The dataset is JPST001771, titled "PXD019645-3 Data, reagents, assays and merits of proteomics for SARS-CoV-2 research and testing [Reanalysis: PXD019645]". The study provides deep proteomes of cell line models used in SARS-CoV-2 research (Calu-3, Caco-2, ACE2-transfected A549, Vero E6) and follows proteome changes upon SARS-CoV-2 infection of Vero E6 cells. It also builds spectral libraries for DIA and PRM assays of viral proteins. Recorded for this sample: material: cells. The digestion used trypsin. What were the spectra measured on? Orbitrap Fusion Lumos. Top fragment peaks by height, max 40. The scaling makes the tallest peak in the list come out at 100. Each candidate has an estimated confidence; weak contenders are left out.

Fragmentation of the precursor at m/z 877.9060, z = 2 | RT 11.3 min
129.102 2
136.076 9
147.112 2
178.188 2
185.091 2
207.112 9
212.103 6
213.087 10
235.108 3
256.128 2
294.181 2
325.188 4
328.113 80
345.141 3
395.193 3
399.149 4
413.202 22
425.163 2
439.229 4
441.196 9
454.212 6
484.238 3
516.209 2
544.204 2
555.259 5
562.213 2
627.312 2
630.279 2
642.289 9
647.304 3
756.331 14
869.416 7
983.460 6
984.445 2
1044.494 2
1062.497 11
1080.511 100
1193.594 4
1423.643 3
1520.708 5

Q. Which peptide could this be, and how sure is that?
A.
  YAPDDIPNINSTC(+57.02)FK	0.99

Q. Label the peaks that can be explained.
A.
m/z 147.112: y1
m/z 294.181: y2
m/z 454.212: y3
m/z 555.259: y4
m/z 642.289: y5
m/z 756.331: y6
m/z 869.416: y7
m/z 983.460: y8
m/z 1080.511: y9
m/z 1193.594: y10
m/z 1423.643: y12
m/z 1520.708: y13
m/z 235.108: b2
m/z 562.213: b5
m/z 129.102: y1-H2O
m/z 1062.497: y9-H2O
m/z 544.204: b5-H2O
m/z 207.112: a2
m/z 185.091: int. PD-CO
m/z 212.103: int. PN
m/z 213.087: int. PD
m/z 325.188: int. IPN
m/z 328.113: int. PDD
m/z 399.149: int. APDD
m/z 439.229: int. PNIN
m/z 441.196: int. PDDI
m/z 627.312: int. PNINST
m/z 136.076: Imm-Y

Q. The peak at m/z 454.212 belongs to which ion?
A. Assignment for m/z 454.212: y3, i.e. the last 3 residues (CFK), charge 1+.

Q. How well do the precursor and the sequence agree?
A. The error is -0.4 ppm, given a calculated m/z of 877.9063.

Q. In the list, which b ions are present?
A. b2 and b5.